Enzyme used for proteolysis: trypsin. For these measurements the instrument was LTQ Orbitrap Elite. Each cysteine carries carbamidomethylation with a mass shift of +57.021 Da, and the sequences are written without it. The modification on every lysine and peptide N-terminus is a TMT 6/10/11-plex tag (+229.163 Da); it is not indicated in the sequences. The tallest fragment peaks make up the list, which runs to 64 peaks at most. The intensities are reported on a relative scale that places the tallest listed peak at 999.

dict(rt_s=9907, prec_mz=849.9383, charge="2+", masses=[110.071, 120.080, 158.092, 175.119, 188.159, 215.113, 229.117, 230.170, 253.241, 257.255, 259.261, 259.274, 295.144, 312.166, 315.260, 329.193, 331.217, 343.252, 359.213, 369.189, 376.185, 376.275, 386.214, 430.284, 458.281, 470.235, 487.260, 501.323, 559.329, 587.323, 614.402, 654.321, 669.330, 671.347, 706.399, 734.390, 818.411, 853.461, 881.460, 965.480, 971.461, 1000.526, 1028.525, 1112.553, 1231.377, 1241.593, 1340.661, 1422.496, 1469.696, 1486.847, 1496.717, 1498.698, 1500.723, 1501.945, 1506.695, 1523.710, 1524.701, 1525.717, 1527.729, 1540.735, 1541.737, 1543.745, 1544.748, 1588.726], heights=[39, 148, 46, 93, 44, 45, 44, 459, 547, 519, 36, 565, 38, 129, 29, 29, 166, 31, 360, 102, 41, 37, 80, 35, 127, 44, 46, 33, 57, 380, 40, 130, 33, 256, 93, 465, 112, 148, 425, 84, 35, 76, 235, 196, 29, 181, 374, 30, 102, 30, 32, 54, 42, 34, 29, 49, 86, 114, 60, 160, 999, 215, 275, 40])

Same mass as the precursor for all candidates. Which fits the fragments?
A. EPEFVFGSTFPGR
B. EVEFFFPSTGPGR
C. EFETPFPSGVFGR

Choice B, EVEFFFPSTGPGR. Per candidate, the matched b and y ions number 4 for A, 16 for B and 3 for C.

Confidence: confident, 99%
Peak identities: 175.119 y1, 329.193 y3, 386.214 y4, 487.260 y5, 671.347 y7, 818.411 y8, 965.480 y9, 1112.553 y10, 1241.593 y11, 1340.661 y12, 359.213 b1, 458.281 b2, 587.323 b3, 734.390 b4, 881.460 b5, 1028.525 b6, 158.092 y1-17, 215.113 y2-17, 312.166 y3-17, 369.189 y4-17, 470.235 y5-17, 654.321 y7-17, 331.217 a1, 430.284 a2, 559.329 a3, 706.399 a4, 853.461 a5, 1000.526 a6, 229.117 internal VE, 295.144 internal FF, 376.185 internal VEF, 120.080 immonium F, 230.170 intact tag